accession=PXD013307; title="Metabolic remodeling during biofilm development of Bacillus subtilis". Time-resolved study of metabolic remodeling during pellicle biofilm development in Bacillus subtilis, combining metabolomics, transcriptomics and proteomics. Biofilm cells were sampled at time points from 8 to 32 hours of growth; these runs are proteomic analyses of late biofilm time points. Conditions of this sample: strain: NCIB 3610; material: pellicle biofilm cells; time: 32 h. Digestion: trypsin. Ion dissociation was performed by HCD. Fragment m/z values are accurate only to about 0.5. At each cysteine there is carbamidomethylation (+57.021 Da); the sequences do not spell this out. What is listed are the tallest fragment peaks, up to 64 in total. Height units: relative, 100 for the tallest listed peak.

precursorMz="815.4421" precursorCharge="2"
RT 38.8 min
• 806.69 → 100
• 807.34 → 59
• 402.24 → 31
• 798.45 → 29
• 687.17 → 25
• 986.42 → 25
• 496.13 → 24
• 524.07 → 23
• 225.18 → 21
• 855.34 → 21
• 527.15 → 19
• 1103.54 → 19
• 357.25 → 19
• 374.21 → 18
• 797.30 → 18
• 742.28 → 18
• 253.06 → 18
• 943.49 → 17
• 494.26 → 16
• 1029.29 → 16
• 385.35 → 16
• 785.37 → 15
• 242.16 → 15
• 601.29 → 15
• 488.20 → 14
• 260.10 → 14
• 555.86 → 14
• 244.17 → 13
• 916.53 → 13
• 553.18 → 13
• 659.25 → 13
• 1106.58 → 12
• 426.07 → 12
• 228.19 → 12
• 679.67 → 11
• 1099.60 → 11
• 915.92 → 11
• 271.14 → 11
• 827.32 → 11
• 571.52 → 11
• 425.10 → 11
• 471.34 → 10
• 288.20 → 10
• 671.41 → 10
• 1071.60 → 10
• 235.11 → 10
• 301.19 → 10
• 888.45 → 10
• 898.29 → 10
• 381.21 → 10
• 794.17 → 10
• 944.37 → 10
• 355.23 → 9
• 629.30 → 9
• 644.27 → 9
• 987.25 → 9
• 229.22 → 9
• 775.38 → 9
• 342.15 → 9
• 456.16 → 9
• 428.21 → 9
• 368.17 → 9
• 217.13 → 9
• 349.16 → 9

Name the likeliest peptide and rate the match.
RLQESQLMLENLR [0.99]

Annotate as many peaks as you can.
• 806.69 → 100 p-H2O^2+
• 807.34 → 59 p-NH3^2+
• 402.24 → 31 y3
• 798.45 → 29 ?
• 687.17 → 25 ?
• 986.42 → 25 b8
• 496.13 → 24 ?
• 524.07 → 23 ?
• 225.18 → 21 ?
• 855.34 → 21 b7
• 527.15 → 19 b4
• 1103.54 → 19 y9
• 357.25 → 19 ?
• 374.21 → 18 ?
• 797.30 → 18 ?
• 742.28 → 18 b6
• 253.06 → 18 b2-NH3
• 943.49 → 17 ?
• 494.26 → 16 ?
• 1029.29 → 16 ?
• 385.35 → 16 ?
• 785.37 → 15 ?
• 242.16 → 15 a2
• 601.29 → 15 ?
• 488.20 → 14 ?
• 260.10 → 14 ?
• 555.86 → 14 ?
• 244.17 → 13 ?
• 916.53 → 13 ?
• 553.18 → 13 ?
• 659.25 → 13 ?
• 1106.58 → 12 ?
• 426.07 → 12 ?
• 228.19 → 12 ?
• 679.67 → 11 ?
• 1099.60 → 11 b9
• 915.92 → 11 ?
• 271.14 → 11 y2-NH3
• 827.32 → 11 ?
• 571.52 → 11 ?
• 425.10 → 11 ?
• 471.34 → 10 ?
• 288.20 → 10 y2
• 671.41 → 10 ?
• 1071.60 → 10 ?
• 235.11 → 10 ?
• 301.19 → 10 ?
• 888.45 → 10 y7
• 898.29 → 10 ?
• 381.21 → 10 b3-NH3
• 794.17 → 10 ?
• 944.37 → 10 ?
• 355.23 → 9 ?
• 629.30 → 9 ?
• 644.27 → 9 y5
• 987.25 → 9 b8 isotope
• 229.22 → 9 ?
• 775.38 → 9 y6
• 342.15 → 9 ?
• 456.16 → 9 ?
• 428.21 → 9 ?
• 368.17 → 9 ?
• 217.13 → 9 ?
• 349.16 → 9 ?

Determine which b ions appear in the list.
b4, b6, b7, b8 and b9.